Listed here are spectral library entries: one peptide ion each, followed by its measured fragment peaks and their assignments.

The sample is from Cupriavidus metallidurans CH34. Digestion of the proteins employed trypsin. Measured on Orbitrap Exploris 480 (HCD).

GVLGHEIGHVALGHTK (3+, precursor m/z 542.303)
157.097|14.2 [b2]
167.093|9.8
175.119|25.7
185.129|6.0
185.164|9.1
195.088|17.9
200.140|5.9
201.123|7.9
211.107|21.5
228.134|64.6
229.115|18.4
233.164|8.8
242.150|7.9
248.161|14.3 [y2]
255.144|6.8
272.171|9.5
303.177|8.8
304.163|5.7
308.172|11.4
324.130|14.1
328.187|18.2
330.153|11.4
341.219|8.0
343.173|6.1
358.697|6.2
372.693|8.5
416.263|6.4
433.571|5.8
436.740|17.8
437.218|12.4
442.237|10.3 [y4]
450.737|12.7 [b9^2]
480.256|5.8
483.777|11.3
486.273|6.3
487.298|19.9
555.325|9.8 [y5]
608.345|9.6 [y6-18]
614.332|10.4
615.356|32.6
626.362|26.0 [y6]
659.300|76.8
678.367|12.4 [y13^2]
678.857|8.3
715.374|9.9
725.433|15.5 [y7]
726.400|14.1 [y14-17^2]
743.414|46.8
758.368|14.3
763.410|10.9 [b8]
798.359|5.7
821.347|9.3
822.352|16.1
856.499|100.0
872.463|5.7
900.468|6.5 [b9]
901.486|5.9 [y9-18]
914.487|6.6
919.507|8.9 [y9]
967.531|9.5
969.461|6.2
972.468|10.2
1032.599|8.7 [y10]
1033.585|5.7
P(correct): 99%

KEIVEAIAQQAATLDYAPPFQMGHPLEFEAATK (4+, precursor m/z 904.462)
248.161|9.7 [y2]
251.103|5.7 [internal DY-28]
257.124|6.5 [internal QQ]
258.145|3.6 [b2]
279.096|6.0 [internal DY]
279.134|7.0
300.156|4.2 [internal VEA]
311.135|7.9
319.197|5.5 [y3]
328.163|8.4 [internal AQQ]
330.166|8.6 [internal TLD]
342.182|4.1 [internal PPF]
350.136|4.1 [internal DYA]
371.229|5.9 [b3]
390.234|10.3 [y4]
399.198|4.8 [internal AQQA]
413.243|3.6 [internal IVEA]
427.754|5.5 [b8^2]
470.222|5.9
470.298|5.7 [b4]
491.785|3.8 [b9^2]
500.297|3.9
503.262|4.1 [y9^2]
555.814|8.1 [b10^2]
567.773|6.0
571.292|4.0
591.329|11.7 [b11^2]
599.344|7.1 [b5]
600.631|6.0 [y16^3]
601.284|8.1 [internal PPFQM]
641.314|6.3
666.343|7.8 [y6]
670.380|19.0 [b6]
671.375|10.9
705.829|11.0
741.346|12.2
767.369|4.6
776.867|5.4
777.371|7.4 [y7-18]
783.460|34.9 [b7]
795.364|20.9
851.916|10.5 [y15^2]
854.499|17.1 [b8]
891.444|8.2 [y8-17]
900.444|100.0 [y16^2]
935.960|9.3 [y17^2]
954.516|4.6
982.552|13.7 [b9]
1005.524|25.2 [y9]
1075.512|4.7
1110.616|6.8 [b10]
1134.543|3.9
1142.588|4.3 [y10]
1169.583|6.6
1181.643|4.6 [b11]
1182.632|3.9
1199.609|7.9 [y11]
1252.691|5.6 [b12]
1330.647|4.5 [y12]
1331.649|5.2 [y12 iso1]
1410.648|4.2
1702.836|9.8 [y15]
1799.897|14.3 [y16]
1801.861|6.2
P(correct): 99%

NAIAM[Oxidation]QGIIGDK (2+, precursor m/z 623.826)
130.086|11.7 [y1-17]
136.076|14.0
138.055|10.3
141.066|18.5
147.112|25.6 [y1]
157.133|21.4 [internal AI-28]
158.092|89.7 [a2]
175.119|28.3
185.129|15.1 [internal AI]
186.087|100.0 [b2]
186.122|7.5
187.144|13.9
200.140|13.0
217.096|10.2
219.081|6.3 [internal AM[Oxidation]]
226.083|8.2
235.109|20.5
240.134|12.3
244.093|9.0
246.156|17.3
262.142|8.1 [y2]
263.102|18.9
271.176|7.9 [a3]
272.171|10.5
281.160|9.2 [b3-18]
282.145|9.7 [b3-17]
283.141|6.1
299.171|52.8 [b3]
319.160|39.2 [y3]
375.207|6.3
379.210|13.7
404.159|7.5 [internal AM[Oxidation]QG]
432.245|33.7 [y4]
446.208|7.7 [internal M[Oxidation]QGI]
453.247|8.1 [b5-64]
517.244|13.5 [b5]
542.275|9.1
559.295|9.2
566.321|5.6
599.292|22.0
602.352|34.8 [y6]
606.311|5.6
686.325|22.5
713.385|13.3 [y7-17]
730.407|19.7 [y7]
743.346|78.5
813.444|13.9 [y8-64]
837.393|7.0
854.396|7.8
858.481|7.8
872.387|23.0
877.445|18.5 [y8]
884.480|47.7 [y9-64]
933.464|13.3
934.447|71.4
948.482|47.8 [y9]
958.464|10.5
969.406|8.1
986.434|33.5
997.565|10.3 [y10-64]
1061.570|10.5 [y10]
1062.528|8.4
1084.436|12.0
1101.450|18.6
P(correct): 99%